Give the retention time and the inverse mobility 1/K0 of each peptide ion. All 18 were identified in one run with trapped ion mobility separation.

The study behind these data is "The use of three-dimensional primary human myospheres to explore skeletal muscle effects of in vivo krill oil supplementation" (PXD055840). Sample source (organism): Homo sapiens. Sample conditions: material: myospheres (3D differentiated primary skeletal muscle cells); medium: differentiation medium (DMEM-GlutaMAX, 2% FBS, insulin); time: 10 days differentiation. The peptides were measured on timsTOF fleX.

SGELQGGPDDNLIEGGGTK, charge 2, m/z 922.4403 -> 1/K0 1.052, RT 21.4 min
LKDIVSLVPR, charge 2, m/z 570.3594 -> 1/K0 0.875, RT 26.2 min
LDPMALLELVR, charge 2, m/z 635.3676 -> 1/K0 0.909, RT 42.1 min
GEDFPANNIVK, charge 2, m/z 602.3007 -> 1/K0 0.895, RT 21.5 min
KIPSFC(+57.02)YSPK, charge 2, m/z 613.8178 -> 1/K0 0.913, RT 19.7 min
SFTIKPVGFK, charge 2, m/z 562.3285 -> 1/K0 0.875, RT 23.7 min
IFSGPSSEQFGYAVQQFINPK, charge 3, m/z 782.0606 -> 1/K0 0.985, RT 40.0 min
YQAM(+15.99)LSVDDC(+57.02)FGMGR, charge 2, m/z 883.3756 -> 1/K0 1.055, RT 29.2 min
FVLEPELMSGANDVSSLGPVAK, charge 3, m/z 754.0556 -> 1/K0 0.983, RT 37.1 min
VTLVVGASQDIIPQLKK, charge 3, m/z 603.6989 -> 1/K0 0.870, RT 31.5 min
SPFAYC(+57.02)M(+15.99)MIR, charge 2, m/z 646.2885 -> 1/K0 0.913, RT 28.2 min
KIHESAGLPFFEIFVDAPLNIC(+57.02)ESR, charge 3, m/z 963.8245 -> 1/K0 1.003, RT 41.9 min
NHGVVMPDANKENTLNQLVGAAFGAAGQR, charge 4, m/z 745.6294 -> 1/K0 0.993, RT 34.7 min
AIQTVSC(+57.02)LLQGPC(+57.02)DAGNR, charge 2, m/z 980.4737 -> 1/K0 1.102, RT 29.5 min
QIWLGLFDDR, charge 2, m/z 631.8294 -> 1/K0 0.920, RT 38.9 min
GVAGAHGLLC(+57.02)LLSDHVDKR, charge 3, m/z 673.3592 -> 1/K0 0.916, RT 29.2 min
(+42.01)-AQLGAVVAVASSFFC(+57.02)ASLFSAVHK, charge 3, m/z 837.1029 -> 1/K0 1.068, RT 42.2 min
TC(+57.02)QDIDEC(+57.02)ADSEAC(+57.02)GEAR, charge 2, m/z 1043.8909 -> 1/K0 1.097, RT 13.2 min